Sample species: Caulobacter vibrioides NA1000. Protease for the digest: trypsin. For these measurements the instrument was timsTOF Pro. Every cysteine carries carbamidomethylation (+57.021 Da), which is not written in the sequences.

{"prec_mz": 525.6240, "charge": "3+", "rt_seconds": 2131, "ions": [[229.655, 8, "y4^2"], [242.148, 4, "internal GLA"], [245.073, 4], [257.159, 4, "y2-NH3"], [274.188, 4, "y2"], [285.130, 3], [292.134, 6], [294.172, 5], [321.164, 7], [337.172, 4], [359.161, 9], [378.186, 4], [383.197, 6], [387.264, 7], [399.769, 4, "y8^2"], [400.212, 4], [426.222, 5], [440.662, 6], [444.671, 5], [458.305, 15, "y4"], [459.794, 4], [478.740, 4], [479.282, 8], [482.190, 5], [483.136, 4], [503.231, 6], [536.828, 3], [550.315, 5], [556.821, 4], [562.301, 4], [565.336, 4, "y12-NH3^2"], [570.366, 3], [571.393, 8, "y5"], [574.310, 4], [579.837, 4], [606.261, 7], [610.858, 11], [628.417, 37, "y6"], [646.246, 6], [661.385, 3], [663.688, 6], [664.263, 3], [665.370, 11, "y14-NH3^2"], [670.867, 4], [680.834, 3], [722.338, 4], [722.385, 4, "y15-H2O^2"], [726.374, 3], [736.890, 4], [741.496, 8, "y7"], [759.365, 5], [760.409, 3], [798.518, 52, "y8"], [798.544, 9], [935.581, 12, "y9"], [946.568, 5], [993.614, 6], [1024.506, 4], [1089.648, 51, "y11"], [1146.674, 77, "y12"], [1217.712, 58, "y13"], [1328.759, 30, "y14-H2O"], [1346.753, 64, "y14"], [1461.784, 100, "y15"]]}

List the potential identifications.
LDEAGPGHGLGLAIVR (prob. 0.99)

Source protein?
histidine kinase (CCNA_01363, A0A0H3C7R0), residues 404 to 419.

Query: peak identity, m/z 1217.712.
m/z 1217.712 is identified as y13, representing the last 13 residues (AGPGHGLGLAIVR), charge 1+.